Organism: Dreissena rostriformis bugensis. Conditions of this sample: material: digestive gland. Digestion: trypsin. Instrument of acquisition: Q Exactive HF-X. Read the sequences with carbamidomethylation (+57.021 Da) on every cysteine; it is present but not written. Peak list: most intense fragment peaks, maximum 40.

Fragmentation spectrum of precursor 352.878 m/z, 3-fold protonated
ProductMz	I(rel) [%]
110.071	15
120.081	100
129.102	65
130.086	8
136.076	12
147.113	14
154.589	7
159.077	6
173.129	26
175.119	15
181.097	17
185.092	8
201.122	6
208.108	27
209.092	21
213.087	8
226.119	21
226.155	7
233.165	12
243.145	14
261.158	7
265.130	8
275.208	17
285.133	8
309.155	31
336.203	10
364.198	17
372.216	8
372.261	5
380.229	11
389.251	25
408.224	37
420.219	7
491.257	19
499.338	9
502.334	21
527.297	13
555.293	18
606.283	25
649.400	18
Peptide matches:
  FLFFITLR (99%)
Backbone bonds with an ion: 5 of 7
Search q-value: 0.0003
Residues the ladder does not order: F1-L2, T6-L7
Identified fragments:
- 175.119: y1
- 389.251: y3
- 502.334: y4
- 649.400: y5
- 261.158: b2
- 408.224: b3
- 555.293: b4
- 243.145: b2-H2O
- 233.165: a2
- 380.229: a3
- 527.297: a4
- 120.081: imm F